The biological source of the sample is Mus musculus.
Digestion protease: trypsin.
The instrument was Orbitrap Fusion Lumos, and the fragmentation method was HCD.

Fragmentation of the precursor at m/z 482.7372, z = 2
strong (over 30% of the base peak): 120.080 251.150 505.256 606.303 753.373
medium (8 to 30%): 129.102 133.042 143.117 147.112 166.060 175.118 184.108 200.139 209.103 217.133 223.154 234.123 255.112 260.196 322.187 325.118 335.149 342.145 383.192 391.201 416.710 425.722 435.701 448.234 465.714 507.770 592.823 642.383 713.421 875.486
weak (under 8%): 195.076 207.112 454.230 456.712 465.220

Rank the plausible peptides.
1. NPFTGLC[Carbamidomethyl]R, probability 0.99

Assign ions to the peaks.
[(120.080, "F immonium"), (133.042, "C(cam) immonium"), (175.118, "y1"), (184.108, "a2"), (195.076, "b2-NH3"), (335.149, "y2"), (342.145, "b3-NH3"), (416.710, "y7-H2O^2"), (448.234, "y3"), (505.256, "y4"), (606.303, "y5"), (753.373, "y6")]

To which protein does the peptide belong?
Diacylglycerol lipase-beta (Daglb, Q91WC9), residues 298 to 305.